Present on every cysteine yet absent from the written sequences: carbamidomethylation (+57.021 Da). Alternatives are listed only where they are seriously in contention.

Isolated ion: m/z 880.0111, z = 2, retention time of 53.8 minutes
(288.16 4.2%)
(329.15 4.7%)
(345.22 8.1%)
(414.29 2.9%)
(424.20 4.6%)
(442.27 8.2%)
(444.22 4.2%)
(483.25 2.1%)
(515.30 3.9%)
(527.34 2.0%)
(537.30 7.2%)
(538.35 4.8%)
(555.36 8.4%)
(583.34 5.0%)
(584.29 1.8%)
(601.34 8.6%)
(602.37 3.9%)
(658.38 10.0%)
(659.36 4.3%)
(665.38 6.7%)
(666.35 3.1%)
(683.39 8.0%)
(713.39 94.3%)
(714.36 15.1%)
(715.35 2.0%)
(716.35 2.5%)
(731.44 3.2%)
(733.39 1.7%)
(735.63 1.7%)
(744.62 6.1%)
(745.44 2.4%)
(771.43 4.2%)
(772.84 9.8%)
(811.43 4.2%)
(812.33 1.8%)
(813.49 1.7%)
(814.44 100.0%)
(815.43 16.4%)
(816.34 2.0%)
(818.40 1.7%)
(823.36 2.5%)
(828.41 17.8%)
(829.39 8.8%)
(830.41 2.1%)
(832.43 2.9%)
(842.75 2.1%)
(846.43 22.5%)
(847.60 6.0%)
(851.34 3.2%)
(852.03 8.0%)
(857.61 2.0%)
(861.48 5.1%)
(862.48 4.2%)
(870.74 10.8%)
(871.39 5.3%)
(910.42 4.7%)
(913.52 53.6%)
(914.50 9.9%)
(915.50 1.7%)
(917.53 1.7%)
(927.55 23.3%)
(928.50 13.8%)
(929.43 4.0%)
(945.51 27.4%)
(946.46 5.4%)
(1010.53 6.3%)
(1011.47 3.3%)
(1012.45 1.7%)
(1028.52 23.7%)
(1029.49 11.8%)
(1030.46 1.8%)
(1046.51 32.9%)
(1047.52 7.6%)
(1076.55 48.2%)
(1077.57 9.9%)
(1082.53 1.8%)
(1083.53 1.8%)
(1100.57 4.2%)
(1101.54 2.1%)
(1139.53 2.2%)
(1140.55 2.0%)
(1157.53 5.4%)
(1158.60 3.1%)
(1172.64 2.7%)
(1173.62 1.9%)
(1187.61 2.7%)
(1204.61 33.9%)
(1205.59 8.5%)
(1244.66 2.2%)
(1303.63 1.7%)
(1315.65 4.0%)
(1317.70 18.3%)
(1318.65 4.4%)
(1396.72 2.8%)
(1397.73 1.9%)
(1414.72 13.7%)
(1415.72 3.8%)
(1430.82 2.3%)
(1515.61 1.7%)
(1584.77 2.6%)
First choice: TINILQYVTPTAVGIR (confidence 99%)
Elemental formula: C80H135N21O23
Theoretical neutral mass: 1758.0040 Da
Precursor error: +2.1 ppm
Share of listed intensity explained: 77%
Cleavages seen: 13 of 15
Residues the ladder does not order: T1-I2, P10-T11
Interpreted peaks:
288.16  y2
329.15  b3
345.22  y3
414.29  a4
424.20  b4-18
442.27  b4
444.22  y4
515.30  y5
527.34  a5
537.30  b5-18
555.36  b5
665.38  b6-18
683.39  b6
713.39  y7
714.36  y7 isotope
772.84  y14(2+)
814.44  y8
815.43  y8 isotope
828.41  b7-18
846.43  b7
847.60  b7 isotope
870.74  prec-18(2+)
913.52  y9
914.50  y9 isotope
927.55  b8-18
945.51  b8
946.46  b8 isotope
1028.52  b9-18
1046.51  b9
1047.52  b9 isotope
1076.55  y10
1077.57  y10 isotope
1187.61  y11-17
1204.61  y11
1205.59  y11 isotope
1244.66  b11
1315.65  b12
1317.70  y12
1318.65  y12 isotope
1396.72  b13-18
1414.72  b13
1415.72  b13 isotope
1430.82  y13
1584.77  b15

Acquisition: The measurements used Orbitrap Fusion ETD as the mass spectrometer and CID for fragmentation. Fragment m/z values are accurate only to about 0.5. Sample: chemically synthesised peptides.